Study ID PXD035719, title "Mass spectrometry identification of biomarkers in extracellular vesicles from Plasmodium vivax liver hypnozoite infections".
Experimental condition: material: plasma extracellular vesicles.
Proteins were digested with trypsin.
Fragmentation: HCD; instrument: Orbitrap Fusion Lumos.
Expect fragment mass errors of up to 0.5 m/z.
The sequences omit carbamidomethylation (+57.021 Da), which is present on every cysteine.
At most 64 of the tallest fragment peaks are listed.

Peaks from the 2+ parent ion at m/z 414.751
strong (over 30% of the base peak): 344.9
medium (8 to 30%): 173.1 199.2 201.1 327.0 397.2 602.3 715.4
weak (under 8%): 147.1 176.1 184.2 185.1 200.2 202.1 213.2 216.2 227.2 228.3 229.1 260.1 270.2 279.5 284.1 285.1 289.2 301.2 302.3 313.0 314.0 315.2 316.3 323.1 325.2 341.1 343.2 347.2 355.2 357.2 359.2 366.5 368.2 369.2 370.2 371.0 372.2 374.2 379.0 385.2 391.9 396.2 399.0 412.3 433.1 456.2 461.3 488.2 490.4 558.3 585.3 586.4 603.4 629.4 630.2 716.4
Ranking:
1. IINNNLK (prob. 0.99)
Formula: C36H65N11O11; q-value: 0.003; Neutral mass: 827.487 Da; Order not fixed by the main ion series: none
Interpreted peaks:
602.3 → y5
199.2 → a2
715.4 → y6
603.4 → y5 M+1
716.4 → y6 M+1
374.2 → y3
227.2 → b2
585.3 → y5-17
260.1 → y2
147.1 → y1